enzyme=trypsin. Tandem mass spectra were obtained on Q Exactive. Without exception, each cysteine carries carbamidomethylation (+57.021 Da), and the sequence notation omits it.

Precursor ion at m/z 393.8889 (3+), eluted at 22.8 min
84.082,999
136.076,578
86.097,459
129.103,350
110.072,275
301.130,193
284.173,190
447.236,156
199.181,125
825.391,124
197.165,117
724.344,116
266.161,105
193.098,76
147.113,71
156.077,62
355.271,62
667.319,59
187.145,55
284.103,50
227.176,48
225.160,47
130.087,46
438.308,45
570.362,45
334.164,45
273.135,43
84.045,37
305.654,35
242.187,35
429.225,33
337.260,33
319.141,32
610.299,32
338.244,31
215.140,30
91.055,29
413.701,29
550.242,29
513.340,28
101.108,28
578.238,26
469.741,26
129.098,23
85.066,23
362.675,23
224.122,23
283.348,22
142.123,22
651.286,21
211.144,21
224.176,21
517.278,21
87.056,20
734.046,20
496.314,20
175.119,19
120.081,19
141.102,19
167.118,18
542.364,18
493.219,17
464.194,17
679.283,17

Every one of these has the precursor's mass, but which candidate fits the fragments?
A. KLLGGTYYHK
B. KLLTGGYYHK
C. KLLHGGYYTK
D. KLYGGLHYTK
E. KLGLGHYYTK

B; KLLTGGYYHK. Per candidate, the matched b and y ions number 12 for A, 17 for B, 6 for C, 4 for D and 4 for E.

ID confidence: 0.99
Ions assigned:
  84.08 imm. K-NH3
  86.10 imm. L/I
  101.11 a1
  110.07 imm. H
  129.10 y1-H2O
  130.09 y1-NH3
  136.08 imm. Y
  147.11 y1
  187.15 internal LT-CO
  199.18 internal LL-CO
  215.14 internal LT
  224.12 y3(2+)
  224.18 b2-H2O
  225.16 b2-NH3
  227.18 internal LL
  242.19 b2
  266.16 y2-H2O
  273.14 internal YH-CO
  284.17 y2
  301.13 internal YH
  305.65 y4(2+)
  334.16 y5(2+)
  337.26 b3-H2O
  338.24 b3-NH3
  355.27 b3
  362.68 y6(2+)
  429.23 y3-H2O
  438.31 b4-H2O
  447.24 y3
  464.19 internal YYH
  469.74 y8(2+)
  496.31 b5-NH3
  513.34 b5
  517.28 b9(2+)
  542.36 a6
  570.36 b6
  610.30 y4
  667.32 y5
  724.34 y6
  825.39 y7